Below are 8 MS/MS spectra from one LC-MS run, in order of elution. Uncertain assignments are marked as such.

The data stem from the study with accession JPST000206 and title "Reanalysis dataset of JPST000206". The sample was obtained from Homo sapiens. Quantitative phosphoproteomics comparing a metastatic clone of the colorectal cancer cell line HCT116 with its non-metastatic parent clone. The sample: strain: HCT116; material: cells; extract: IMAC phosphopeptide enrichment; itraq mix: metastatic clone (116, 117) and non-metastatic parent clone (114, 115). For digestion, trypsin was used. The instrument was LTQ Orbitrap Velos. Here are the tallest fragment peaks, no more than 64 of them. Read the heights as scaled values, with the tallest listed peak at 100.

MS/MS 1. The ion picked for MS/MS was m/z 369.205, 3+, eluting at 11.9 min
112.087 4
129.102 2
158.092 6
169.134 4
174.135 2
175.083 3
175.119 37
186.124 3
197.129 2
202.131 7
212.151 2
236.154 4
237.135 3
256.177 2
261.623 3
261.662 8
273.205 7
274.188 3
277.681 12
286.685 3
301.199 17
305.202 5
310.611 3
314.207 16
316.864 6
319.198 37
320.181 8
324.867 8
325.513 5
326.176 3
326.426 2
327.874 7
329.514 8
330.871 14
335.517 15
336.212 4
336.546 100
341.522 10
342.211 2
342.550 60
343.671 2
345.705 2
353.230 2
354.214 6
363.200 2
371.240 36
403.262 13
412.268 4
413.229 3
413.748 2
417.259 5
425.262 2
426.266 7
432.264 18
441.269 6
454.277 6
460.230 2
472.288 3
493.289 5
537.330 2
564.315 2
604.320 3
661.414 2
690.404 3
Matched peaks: y1 at 175.119, y2 at 274.188, y3 at 371.240, y3²⁺ at 186.124, b1 at 202.131, b2 at 301.199, b4²⁺ at 277.681, y1-NH3 at 158.092, y2-H2O at 256.177, y3-H2O at 353.230, y3-NH3 at 354.214, y4-H3PO4 at 454.277, b4-NH3 at 537.330, b5-H3PO4²⁺ at 319.198, b7-H3PO4²⁺ at 417.259, a1 at 174.135, a2 at 273.205, precursor-H3PO4³⁺ at 336.546, precursor-H2O³⁺ at 363.200, int(VP-CO) at 169.134, int(VP) at 197.129, immonium R-NH3 at 112.087
Hits: {"(+144.10)-GVPRT(+79.97)PVR": "fairly confident, 90%"}
Share of listed intensity explained: 52%
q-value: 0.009

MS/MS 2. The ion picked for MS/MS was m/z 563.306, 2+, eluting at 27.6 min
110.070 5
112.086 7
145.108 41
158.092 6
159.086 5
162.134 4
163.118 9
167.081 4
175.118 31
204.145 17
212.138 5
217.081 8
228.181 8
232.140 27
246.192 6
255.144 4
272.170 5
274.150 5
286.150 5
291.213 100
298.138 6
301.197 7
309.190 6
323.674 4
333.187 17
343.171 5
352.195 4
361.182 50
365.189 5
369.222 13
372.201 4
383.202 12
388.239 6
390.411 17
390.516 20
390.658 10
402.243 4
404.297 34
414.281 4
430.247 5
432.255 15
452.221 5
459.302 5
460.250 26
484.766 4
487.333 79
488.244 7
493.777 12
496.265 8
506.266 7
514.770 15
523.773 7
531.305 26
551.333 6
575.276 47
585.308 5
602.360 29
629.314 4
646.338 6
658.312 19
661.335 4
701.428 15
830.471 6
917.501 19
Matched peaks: y1 at 291.213, y2 at 404.297, y3 at 551.333, b1 at 232.140, b2 at 361.182, b3 at 460.250, b4 at 575.276, y3-CH4SO at 487.333, y4-CH4SO at 602.360, y5-CH4SO at 701.428, y6-CH4SO at 830.471, b2-H2O at 343.171, b5-CH4SO at 658.312, a1 at 204.145, a2 at 333.187, a3 at 432.255, precursor-CH4SO²⁺ at 531.305, whole tag at 145.108
Hits: {"(+144.10)-SEVDM(+15.99)LK(+144.10)": "fairly confident, 95%"}
Share of listed intensity explained: 61%
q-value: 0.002

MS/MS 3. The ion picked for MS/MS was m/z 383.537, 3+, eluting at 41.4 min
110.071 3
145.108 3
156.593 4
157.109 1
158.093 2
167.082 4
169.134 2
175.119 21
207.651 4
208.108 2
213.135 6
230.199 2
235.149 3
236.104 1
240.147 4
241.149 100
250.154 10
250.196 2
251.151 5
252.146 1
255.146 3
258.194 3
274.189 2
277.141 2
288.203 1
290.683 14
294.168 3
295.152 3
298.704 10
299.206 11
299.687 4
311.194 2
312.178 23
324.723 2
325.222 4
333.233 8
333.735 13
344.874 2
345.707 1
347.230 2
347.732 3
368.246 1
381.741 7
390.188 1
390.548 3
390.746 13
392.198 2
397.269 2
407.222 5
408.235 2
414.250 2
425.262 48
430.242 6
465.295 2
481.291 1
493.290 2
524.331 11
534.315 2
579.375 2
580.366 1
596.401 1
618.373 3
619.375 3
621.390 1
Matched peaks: -
Hits: not identified

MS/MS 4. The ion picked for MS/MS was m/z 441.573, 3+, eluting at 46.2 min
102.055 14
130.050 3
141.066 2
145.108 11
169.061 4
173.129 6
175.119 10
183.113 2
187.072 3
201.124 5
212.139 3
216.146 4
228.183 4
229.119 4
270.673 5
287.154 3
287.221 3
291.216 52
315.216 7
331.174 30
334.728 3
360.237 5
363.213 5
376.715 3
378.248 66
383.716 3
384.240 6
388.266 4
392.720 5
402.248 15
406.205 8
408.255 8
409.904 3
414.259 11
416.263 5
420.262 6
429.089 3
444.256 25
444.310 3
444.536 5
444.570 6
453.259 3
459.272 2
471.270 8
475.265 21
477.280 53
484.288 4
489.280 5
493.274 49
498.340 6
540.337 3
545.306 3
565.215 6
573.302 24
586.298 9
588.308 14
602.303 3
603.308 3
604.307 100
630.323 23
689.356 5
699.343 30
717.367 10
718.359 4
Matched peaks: y1 at 291.216, y2 at 378.248, y3 at 493.274, b1 at 216.146, b2 at 331.174, b3 at 444.256, b4 at 573.302, b5 at 630.323, y2-H2O at 360.237, y3-H2O at 475.265, b6-H2O at 699.343, a3 at 416.263, a4 at 545.306, int(EG-H2O) at 169.061, int(SL-CO) at 173.129, int(SL-H2O) at 183.113, int(EG) at 187.072, int(SL) at 201.124, int(DL) at 229.119, immonium E at 102.055, whole tag at 145.108
Hits: {"(+144.10)-ADLEGSLDSK(+144.10)": "leaning, 65%", "(+144.10)-GLSSDLEGEK(+144.10)": "doubtful, 30%"}

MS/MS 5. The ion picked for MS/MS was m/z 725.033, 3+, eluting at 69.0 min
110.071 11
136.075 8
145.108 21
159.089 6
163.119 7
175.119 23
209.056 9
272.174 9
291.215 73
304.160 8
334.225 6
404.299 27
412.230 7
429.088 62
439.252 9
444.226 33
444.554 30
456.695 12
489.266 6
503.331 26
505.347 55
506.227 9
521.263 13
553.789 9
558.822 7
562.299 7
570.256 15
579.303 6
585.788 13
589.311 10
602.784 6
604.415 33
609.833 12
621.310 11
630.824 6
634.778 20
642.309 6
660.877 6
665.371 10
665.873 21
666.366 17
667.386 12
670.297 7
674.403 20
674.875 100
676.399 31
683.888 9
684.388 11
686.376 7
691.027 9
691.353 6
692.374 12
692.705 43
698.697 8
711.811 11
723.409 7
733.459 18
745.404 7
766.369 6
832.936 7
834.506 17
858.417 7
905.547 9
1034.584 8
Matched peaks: y1 at 291.215, y2 at 404.299, y3 at 505.347, y4 at 604.415, y5 at 733.459, y6 at 834.506, y7 at 905.547, y8 at 1034.584, b6²⁺ at 456.695, b7²⁺ at 506.227, b8²⁺ at 570.256, b9²⁺ at 634.778, b10²⁺ at 670.297, b8-H3PO4²⁺ at 521.263, b9-H3PO4²⁺ at 585.788, b10-H3PO4²⁺ at 621.310, b11-H2O²⁺ at 711.811, precursor-H3PO4³⁺ at 692.374, whole tag at 145.108
Hits: {"(+144.10)-M(+15.99)S(+79.97)RPEAVQEATEVTLK(+144.10)": "fairly confident, 95%"}
Share of listed intensity explained: 36%
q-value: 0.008

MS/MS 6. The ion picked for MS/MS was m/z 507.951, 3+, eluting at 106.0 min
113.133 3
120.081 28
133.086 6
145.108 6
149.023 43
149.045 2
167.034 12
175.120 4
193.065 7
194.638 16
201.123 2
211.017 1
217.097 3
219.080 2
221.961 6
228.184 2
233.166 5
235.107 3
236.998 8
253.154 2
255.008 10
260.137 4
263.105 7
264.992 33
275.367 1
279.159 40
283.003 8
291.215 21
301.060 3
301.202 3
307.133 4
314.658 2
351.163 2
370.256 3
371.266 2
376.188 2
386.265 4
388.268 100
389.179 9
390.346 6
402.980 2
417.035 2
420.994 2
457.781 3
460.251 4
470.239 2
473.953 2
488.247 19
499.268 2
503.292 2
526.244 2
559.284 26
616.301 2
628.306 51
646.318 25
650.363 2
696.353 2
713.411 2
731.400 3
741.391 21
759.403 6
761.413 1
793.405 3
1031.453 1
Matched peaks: y1 at 291.215, y2 at 388.268, y2²⁺ at 194.638, y3 at 503.292, y4 at 650.363, b1 at 260.137, b2 at 389.179, b3 at 488.247, b4 at 559.284, b5 at 646.318, b6 at 759.403, y2-H2O at 370.256, b3-H2O at 470.239, b5-H2O at 628.306, b6-H2O at 741.391, a3 at 460.251, a6 at 731.400, int(SL) at 201.123, int(FD-CO) at 235.107, int(FD) at 263.105, int(LFD) at 376.188, immonium F at 120.081, whole tag at 145.108, y2-H2O isotope at 371.266
Hits: {"(+144.10)-DEVASLLFDPK(+144.10)": "confident, 98%"}
Share of listed intensity explained: 60%
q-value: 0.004

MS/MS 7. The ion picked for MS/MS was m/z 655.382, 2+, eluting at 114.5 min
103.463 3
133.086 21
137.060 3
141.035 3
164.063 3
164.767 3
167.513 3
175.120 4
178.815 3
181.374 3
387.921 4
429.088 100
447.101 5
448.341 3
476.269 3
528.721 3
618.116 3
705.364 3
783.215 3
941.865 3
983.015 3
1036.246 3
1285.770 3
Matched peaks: -
Hits: no peptide assigned

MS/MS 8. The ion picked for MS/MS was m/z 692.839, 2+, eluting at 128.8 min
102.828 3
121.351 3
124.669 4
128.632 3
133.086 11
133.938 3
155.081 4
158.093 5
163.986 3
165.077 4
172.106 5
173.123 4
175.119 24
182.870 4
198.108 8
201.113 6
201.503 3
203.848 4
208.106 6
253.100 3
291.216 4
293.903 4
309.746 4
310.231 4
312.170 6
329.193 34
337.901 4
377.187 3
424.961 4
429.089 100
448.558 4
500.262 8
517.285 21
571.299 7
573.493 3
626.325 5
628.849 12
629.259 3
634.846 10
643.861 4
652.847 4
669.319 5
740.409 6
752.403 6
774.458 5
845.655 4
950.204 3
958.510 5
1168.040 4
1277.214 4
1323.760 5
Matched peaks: -
Hits: no reliable match